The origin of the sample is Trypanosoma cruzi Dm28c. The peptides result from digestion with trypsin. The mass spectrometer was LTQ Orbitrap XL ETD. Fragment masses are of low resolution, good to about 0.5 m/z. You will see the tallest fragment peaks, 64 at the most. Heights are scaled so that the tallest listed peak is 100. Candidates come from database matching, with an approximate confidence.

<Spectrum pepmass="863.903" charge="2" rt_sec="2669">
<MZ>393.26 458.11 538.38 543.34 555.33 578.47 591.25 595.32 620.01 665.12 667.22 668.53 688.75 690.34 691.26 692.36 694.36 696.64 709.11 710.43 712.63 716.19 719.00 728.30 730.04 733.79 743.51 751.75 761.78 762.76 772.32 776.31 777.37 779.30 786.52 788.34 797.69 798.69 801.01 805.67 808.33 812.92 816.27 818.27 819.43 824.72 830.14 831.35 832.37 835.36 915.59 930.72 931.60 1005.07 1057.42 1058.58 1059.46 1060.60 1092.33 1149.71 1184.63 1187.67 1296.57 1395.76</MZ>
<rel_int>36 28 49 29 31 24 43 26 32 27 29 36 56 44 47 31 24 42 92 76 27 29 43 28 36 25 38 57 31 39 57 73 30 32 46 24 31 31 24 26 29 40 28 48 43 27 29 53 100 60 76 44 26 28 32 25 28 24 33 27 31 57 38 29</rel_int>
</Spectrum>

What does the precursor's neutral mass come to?
It is 1725.791 Da, since (m/z − 1.00728) × 2 gives that value.

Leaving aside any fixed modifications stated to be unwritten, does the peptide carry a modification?
Yes, this peptide has oxidation on M3 and oxidation on M5.

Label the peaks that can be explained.
y5	543.34
y6 +F	690.34
y10	1149.71
y11 +M(ox)	1296.57
y12 +V	1395.76
b5	578.47
b10	1184.63
y7-NH3	788.34

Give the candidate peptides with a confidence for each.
{"LAM(ox)VM(ox)NTEDFPEGIK": "secure, 99%"}

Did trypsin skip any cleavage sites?
None present.